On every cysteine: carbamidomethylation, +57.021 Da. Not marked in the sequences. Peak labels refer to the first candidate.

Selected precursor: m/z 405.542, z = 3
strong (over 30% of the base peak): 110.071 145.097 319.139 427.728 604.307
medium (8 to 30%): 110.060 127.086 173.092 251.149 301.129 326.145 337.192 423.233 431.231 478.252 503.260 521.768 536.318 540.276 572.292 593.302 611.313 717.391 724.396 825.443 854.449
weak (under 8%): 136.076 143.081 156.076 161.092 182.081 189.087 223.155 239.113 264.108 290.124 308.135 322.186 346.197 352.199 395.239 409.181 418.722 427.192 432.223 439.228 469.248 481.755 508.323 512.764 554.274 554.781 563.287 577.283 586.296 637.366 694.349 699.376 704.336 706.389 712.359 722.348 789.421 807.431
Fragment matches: 110.071 is imm. H | 136.076 is imm. Y | 145.097 is a2+ | 161.092 is internal TS-CO | 173.092 is b2+ | 182.081 is y1+ | 189.087 is internal TS | 223.155 is internal HL-CO | 239.113 is internal TH | 251.149 is internal HL | 301.129 is y2-H2O+ | 308.135 is internal STH-H2O | 319.139 is y2+ | 322.186 is internal ALH | 326.145 is internal STH | 352.199 is internal THL | 418.722 is y7-H2O++ | 423.233 is internal HLTA | 427.192 is internal TSTH | 427.728 is y7++ | 432.223 is y3+ | 439.228 is internal STHL | 469.248 is y8-H2O++ | 478.252 is y8++ | 503.260 is y4+ | 512.764 is y9-H2O++ | 521.768 is y9++ | 563.287 is y10-H2O++ | 572.292 is y10++ | 586.296 is y5-H2O+ | 593.302 is b6-H2O+ | 604.307 is y5+ | 611.313 is b6+ | 694.349 is b7-H2O+ | 699.376 is y6-H2O+ | 712.359 is b7+ | 717.391 is y6+ | 854.449 is y7+
Call: ATSTHLTALHY
How sure: high, 99%
Calculated monoisotopic mass: 1213.6091 Da
Organism: Homo sapiens
Observed mass: 1213.604 Da

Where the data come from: Source species: Homo sapiens. MS/MS fragmentation: HCD.